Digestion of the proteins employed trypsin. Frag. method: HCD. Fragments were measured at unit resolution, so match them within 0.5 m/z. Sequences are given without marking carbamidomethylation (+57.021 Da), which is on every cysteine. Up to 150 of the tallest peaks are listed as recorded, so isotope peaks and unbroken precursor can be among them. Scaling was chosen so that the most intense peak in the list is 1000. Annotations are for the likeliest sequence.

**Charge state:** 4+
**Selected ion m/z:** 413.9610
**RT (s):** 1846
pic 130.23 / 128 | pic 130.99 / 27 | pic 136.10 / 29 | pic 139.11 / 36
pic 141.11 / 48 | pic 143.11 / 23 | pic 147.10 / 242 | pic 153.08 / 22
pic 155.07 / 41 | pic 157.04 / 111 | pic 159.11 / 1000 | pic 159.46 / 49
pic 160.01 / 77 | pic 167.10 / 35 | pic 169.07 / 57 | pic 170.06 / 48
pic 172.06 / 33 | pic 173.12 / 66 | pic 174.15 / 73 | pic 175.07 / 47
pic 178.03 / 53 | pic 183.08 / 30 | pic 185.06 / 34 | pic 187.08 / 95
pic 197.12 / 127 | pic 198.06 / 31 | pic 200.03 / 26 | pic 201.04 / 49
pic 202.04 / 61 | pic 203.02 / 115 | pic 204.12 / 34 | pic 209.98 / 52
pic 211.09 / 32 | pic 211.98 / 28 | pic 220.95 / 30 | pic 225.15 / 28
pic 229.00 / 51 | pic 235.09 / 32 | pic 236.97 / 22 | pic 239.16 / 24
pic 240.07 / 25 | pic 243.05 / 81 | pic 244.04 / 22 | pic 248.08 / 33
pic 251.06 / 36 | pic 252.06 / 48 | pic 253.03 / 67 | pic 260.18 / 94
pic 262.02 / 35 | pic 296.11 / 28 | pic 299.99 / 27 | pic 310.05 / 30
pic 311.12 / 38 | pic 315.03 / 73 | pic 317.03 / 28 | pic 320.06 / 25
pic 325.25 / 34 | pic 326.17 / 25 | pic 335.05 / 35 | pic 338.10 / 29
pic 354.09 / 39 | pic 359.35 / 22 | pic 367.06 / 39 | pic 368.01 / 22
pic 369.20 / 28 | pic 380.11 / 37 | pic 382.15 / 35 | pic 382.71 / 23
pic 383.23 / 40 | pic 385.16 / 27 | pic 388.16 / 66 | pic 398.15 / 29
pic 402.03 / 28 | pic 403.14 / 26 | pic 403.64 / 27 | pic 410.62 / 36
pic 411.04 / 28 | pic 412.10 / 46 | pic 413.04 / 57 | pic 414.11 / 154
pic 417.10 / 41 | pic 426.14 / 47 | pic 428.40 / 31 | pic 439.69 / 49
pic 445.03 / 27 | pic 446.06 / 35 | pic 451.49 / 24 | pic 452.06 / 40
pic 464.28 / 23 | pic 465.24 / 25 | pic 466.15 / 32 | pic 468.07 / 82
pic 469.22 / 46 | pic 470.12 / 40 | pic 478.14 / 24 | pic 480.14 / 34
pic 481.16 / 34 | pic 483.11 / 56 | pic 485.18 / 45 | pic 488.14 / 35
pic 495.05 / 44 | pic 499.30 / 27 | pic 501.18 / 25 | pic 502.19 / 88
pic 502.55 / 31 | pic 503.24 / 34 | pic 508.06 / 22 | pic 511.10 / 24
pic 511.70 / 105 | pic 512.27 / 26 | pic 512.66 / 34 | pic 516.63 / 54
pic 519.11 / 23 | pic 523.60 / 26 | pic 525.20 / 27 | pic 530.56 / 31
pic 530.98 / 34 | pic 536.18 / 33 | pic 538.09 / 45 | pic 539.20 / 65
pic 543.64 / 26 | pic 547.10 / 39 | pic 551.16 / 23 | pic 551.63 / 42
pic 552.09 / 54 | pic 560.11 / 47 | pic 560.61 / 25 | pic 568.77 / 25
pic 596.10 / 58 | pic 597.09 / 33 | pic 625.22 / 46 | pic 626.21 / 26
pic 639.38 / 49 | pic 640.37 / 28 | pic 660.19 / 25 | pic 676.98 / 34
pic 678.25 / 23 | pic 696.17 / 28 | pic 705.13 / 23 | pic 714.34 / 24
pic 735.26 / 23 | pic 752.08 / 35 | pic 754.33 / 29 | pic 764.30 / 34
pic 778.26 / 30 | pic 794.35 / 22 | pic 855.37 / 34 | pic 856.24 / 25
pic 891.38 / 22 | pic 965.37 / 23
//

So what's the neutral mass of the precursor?
It is 1651.815 Da, since (m/z − 1.00728) × 4 gives that value.

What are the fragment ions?
y(1)-NH3	130.23
y(1)	147.10
W immonium	159.11
y(2)-NH3	243.05
y(2)	260.18

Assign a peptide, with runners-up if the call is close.
CGVSRTTALM(ox)WNLK, 0.98